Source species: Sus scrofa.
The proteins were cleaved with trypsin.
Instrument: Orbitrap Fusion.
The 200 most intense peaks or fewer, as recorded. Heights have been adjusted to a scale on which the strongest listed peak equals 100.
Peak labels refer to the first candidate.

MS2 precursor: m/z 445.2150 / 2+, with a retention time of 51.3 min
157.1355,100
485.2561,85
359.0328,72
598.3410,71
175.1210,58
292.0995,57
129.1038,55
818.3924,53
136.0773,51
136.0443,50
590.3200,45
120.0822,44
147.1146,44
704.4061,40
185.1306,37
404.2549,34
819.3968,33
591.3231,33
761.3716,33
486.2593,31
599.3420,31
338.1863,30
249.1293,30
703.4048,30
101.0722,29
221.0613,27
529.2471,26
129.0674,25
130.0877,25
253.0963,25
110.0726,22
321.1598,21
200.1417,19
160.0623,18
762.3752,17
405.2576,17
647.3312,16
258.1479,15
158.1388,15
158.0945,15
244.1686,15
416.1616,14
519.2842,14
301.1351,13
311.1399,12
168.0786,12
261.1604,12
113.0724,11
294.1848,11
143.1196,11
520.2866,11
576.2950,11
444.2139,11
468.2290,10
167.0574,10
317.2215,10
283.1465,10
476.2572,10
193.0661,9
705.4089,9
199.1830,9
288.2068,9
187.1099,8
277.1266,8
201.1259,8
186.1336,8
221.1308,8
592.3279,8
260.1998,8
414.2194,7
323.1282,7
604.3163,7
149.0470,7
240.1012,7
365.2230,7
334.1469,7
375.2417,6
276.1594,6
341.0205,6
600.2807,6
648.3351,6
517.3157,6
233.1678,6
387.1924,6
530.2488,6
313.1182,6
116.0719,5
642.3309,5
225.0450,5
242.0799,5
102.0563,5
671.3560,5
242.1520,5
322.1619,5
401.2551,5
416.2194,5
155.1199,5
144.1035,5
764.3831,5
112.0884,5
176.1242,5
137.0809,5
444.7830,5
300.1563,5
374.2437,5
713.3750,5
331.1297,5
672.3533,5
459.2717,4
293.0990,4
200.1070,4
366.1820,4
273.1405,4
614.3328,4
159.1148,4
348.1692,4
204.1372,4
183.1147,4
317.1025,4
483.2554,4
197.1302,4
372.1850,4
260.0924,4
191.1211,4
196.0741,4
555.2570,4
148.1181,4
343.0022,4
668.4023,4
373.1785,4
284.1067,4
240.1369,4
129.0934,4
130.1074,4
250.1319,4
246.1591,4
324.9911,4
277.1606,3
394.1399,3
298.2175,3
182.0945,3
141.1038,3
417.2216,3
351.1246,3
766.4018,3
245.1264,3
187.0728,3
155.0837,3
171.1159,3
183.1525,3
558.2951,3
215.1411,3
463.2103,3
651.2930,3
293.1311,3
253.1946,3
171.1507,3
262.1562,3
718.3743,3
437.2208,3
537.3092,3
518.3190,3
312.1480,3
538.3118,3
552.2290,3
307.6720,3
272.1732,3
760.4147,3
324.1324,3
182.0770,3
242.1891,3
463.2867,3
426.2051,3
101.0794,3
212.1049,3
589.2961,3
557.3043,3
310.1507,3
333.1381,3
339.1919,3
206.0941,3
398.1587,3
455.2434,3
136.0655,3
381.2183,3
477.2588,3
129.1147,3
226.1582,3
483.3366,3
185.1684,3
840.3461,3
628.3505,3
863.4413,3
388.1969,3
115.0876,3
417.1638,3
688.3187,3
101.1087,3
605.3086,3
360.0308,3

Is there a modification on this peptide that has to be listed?
Yes. Modification list: dioxidation on M3.

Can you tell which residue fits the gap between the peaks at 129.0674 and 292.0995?
The residue matching the gap of 163.0321 is methionine (M) with dioxidation, residue mass 163.0303.

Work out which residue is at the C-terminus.
Arginine (R).

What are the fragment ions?
101.0722 a2, 112.0884 imm(R-NH3), 120.0822 imm(F), 129.0674 b2, 129.1147 imm(R), 136.0773 imm(Y), 137.0809 imm(Y) 13C, 158.0945 y1-NH3, 175.1210 y1, 176.1242 y1 13C, 292.0995 b3, 321.1598 y2-NH3, 322.1619 y2-NH3 13C, 334.1469 int. GM(+31.99)I, 338.1863 y2, 339.1919 y2 13C, 468.2290 y3-NH3, 485.2561 y3, 486.2593 y3 13C, 598.3410 y4, 599.3420 y4 13C, 761.3716 y5, 762.3752 y5 13C, 818.3924 y6, 819.3968 y6 13C

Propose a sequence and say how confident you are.
1. AGM(+31.99)IFYR: 0.90

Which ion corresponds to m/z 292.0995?
It is b3 at m/z 292.0995: the first 3 residues (AGM), charge 1+.

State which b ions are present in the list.
b2 and b3.

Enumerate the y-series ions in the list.
y1, y2, y3, y4, y5 and y6.

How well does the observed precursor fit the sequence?
The calculated m/z is 445.2155, so the error is -1.0 ppm.